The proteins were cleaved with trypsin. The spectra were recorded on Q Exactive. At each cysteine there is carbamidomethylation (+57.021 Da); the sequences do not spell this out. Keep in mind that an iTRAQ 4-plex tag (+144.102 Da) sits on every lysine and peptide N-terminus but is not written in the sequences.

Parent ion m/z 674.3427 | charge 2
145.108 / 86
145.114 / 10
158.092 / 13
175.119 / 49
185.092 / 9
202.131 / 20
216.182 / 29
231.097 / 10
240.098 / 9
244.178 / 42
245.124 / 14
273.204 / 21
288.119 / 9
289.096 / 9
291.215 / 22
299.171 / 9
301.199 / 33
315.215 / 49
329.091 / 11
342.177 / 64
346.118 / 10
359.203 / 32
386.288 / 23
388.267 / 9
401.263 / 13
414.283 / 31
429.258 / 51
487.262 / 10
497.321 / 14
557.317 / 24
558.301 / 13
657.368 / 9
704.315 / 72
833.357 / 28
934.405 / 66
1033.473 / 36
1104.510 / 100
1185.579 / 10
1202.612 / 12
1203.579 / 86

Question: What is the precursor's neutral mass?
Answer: 1346.671 Da, obtained as 2 × (m/z − 1.00728).

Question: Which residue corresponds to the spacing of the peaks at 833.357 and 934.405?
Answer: For a gap of 101.048, the match is threonine (T), with residue mass 101.048.

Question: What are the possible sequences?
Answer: VAVTEGCQPSR
Confidence: 99%

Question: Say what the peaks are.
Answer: {"145.11": "whole tag", "158.09": "y1-17", "175.12": "y1", "185.09": "PS internal", "216.18": "a1", "231.10": "TE internal", "244.18": "b1", "245.12": "y2-17", "288.12": "TEG internal", "289.10": "CQ internal", "315.22": "b2", "342.18": "y3-17", "346.12": "GCQ internal", "359.20": "y3", "386.29": "a3", "414.28": "b3", "487.26": "y4", "497.32": "b4-18", "704.32": "y6", "833.36": "y7", "934.41": "y8", "1033.47": "y9", "1104.51": "y10"}

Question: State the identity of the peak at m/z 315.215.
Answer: The ion at m/z 315.215 is b2, corresponding to the first 2 residues (VA), charge 1+.

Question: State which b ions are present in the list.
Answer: b1, b2 and b3.

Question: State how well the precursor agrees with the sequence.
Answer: Computed m/z 674.3440, giving -1.9 ppm error.